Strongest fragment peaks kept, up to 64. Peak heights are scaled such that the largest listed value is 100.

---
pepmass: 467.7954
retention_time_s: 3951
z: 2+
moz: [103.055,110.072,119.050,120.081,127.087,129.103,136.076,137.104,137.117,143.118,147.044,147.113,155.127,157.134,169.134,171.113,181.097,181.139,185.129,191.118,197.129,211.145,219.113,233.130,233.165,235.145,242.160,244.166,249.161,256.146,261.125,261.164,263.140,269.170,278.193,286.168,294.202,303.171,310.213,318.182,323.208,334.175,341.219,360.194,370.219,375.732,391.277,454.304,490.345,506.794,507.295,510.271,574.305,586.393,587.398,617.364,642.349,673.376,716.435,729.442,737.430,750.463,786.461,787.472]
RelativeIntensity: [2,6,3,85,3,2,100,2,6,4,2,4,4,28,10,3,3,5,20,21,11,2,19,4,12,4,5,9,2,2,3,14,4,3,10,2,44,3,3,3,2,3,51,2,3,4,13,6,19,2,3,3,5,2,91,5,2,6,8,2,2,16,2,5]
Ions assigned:
* 181.139 = y1
* 278.193 = y2
* 391.277 = y3
* 490.345 = y4
* 587.398 = y5
* 294.202 = y5^2
* 750.463 = y6
* 375.732 = y6^2
* 185.129 = b2
* 261.164 = y2-NH3
* 157.134 = a2
* 169.134 = internal PV-CO
* 197.129 = internal PV
* 211.145 = internal IP
* 233.130 = internal YP-CO
* 261.125 = internal YP
* 310.213 = internal PVI
* 360.194 = internal YPV
* 136.076 = immonium Y
Best hit: ALYPVIPR(+6), probability 0.99
PTMs: a heavy SILAC label on R8
Theoretical neutral mass: 933.5743 Da
Matched intensity: 55%
Backbone bonds with an ion: 6 of 7
Source protein: Polyribonucleotide nucleotidyltransferase 1, mitochondrial (PNPT1, Q8TCS8)
Protein positions: 457-464
Observed mass: 933.576 Da

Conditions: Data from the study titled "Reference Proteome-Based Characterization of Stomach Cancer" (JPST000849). This one is from Homo sapiens. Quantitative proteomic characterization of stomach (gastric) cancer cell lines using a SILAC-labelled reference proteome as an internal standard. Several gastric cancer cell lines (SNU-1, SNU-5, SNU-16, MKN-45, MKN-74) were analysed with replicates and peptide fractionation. The peptides come from proteins digested with trypsin. For these measurements the instrument was Q Exactive and fragmentation was done by HCD.